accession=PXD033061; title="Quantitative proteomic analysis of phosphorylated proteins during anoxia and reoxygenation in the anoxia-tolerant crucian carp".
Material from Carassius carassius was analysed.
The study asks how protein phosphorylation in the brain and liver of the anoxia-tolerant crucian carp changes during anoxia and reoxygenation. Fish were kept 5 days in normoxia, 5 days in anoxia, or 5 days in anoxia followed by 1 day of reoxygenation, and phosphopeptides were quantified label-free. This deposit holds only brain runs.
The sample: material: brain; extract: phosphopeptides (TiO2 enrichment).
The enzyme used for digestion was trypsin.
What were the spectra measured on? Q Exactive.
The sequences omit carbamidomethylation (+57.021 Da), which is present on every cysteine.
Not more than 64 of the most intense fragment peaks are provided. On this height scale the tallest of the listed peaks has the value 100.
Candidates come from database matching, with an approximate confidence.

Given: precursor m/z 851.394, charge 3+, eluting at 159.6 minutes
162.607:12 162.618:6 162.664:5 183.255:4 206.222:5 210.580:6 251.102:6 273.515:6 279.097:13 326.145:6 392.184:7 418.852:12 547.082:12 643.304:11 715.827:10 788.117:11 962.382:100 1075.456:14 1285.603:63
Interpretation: DYIIEVVGCSMPLIGDQQDEDR - 0.60 or another sequence or form - 0.40
Peak identities:
- 962.38: y8
- 1075.46: y9 +I
- 1285.60: y11 +PL
- 643.30: y11^2+
- 279.10: b2 +DY
- 392.18: b3 +I
- 251.10: a2